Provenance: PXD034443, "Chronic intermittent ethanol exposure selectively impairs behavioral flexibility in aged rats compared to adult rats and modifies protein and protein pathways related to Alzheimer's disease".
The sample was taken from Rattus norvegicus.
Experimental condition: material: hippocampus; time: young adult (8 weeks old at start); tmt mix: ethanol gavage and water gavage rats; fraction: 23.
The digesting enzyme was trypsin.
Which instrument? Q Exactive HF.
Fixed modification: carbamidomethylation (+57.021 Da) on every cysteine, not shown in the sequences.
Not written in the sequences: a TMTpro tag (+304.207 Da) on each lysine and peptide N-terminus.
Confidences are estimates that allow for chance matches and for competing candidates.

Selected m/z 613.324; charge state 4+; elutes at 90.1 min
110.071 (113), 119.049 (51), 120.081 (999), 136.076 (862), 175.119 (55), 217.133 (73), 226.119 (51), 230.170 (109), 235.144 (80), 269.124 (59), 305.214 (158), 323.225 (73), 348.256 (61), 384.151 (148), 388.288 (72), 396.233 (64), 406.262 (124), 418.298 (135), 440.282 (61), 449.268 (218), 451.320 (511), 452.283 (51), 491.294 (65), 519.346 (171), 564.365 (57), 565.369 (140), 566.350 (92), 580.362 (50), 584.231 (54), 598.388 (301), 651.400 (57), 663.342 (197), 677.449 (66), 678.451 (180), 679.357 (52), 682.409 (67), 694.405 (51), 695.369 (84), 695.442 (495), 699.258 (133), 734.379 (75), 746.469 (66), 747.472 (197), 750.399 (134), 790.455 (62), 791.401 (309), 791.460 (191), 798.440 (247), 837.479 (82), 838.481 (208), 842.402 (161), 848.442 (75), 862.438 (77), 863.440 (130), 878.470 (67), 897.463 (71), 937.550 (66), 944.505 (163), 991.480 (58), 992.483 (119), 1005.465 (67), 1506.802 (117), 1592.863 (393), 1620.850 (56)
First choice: TLYDFPGNDAEDLPFK [0.90]
Modifications: only the fixed ones
Formula: C101[13C]14H170N20[15N]4O34
Calculated mass: 2449.2662 Da
Cleavages seen: 7 of 15
Protein: Crk-like protein (Crkl, Q5U2U2)
Taxon: Rattus norvegicus
Observed mass: 2449.267 Da
Fragment ions: {"120.081": "immonium F", "136.076": "immonium Y", "451.320": "y1", "695.442": "y3", "598.388": "y2", "519.346": "b2", "944.505": "b5", "305.214": "tag ion", "384.151": "PGND internal", "406.262": "b1", "682.409": "b3", "269.124": "PGN internal", "584.231": "PGNDAE internal"}